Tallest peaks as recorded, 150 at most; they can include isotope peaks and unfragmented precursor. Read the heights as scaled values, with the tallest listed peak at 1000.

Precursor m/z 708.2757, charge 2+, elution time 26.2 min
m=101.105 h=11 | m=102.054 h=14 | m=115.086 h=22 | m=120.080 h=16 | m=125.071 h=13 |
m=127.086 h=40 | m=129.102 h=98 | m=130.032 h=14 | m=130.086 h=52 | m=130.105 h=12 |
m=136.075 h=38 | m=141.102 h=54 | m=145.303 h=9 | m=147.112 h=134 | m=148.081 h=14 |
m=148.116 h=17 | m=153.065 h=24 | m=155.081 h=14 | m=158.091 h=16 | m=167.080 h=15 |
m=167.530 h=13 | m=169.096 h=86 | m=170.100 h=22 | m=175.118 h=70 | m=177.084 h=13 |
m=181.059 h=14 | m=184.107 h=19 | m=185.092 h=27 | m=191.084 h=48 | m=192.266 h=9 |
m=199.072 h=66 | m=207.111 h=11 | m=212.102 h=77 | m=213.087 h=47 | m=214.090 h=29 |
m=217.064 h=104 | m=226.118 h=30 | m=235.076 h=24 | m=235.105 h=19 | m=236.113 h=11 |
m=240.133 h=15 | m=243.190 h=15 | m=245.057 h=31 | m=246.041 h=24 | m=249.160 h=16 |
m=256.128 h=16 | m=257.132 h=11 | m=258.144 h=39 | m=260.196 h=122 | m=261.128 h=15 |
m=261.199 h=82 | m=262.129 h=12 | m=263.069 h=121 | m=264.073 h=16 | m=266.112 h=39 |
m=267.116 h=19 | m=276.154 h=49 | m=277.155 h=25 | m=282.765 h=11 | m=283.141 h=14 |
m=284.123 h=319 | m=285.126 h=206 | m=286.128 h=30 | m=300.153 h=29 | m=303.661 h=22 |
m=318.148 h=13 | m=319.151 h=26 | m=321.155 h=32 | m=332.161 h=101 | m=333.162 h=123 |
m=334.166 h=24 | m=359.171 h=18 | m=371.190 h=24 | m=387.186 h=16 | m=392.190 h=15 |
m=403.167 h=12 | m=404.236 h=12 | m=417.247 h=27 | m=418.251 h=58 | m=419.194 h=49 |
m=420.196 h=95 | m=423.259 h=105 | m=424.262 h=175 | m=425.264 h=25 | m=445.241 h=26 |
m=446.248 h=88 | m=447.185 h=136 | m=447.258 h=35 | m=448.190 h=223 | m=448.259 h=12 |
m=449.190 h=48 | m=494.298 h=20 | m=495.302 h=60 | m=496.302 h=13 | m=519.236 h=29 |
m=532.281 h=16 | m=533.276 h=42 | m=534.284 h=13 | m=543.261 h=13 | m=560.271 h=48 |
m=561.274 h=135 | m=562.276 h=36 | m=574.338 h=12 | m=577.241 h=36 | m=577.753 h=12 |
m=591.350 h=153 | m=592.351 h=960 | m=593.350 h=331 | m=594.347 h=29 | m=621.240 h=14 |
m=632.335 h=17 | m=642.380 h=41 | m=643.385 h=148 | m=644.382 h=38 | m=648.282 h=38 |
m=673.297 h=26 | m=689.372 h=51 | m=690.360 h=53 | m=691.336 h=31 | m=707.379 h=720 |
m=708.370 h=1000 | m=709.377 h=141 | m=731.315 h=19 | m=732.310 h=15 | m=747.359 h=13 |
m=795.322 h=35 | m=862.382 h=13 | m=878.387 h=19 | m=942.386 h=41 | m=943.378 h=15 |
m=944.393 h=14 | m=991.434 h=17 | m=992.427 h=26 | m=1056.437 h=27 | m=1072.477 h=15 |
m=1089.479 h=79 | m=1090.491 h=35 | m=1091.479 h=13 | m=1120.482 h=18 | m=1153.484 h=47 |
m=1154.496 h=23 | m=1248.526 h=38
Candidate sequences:
1. M(ox)DPNFM(ox)ENEEK, 0.90
Modifications: oxidation on M1 and oxidation on M6 | Formula: C57H86N14O24S2 | Theoretical neutral mass: 1414.5381 Da | Matched intensity: 13% | Bonds covered: 8 of 10 | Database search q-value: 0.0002 | From protein: Pre-mRNA-splicing factor CWC22 homolog (CWC22, Q9HCG8) | Species: Homo sapiens | Precursor neutral mass: 1414.537 Da | Residues the ladder does not order: M1-D2, N8-E9
Marked peaks: imm(E) at 102.054 | imm(F) at 120.080 | y1-H2O at 129.102 | y1-NH3 at 130.086 | y1-H2O M+1 at 130.105 | y1 at 147.112 | y1 M+1 at 148.116 | b2-CH4SO at 199.072 | a2 at 235.076 | b2-H2O at 245.057 | y2-H2O at 258.144 | b2 at 263.069 | b2 M+1 at 264.073 | y2 at 276.154 | y3-H2O at 387.186 | y4 at 519.236 | y9++ at 577.241 | b5 at 621.240 | y5 at 648.282 | y6-CH4SO at 731.315 | y6 at 795.322 | y7-CH4SO at 878.387 | y7 at 942.386 | y8-CH4SO at 992.427 | y8 at 1056.437 | y9-CH4SO at 1089.479 | y9-CH4SO M+1 at 1090.491 | y9 at 1153.484 | y9 M+1 at 1154.496

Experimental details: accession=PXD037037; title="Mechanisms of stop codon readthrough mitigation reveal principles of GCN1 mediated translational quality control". The study's record names Caenorhabditis elegans and Homo sapiens. Protein digestion was performed with trypsin. Data were collected with HCD fragmentation on Q Exactive HF.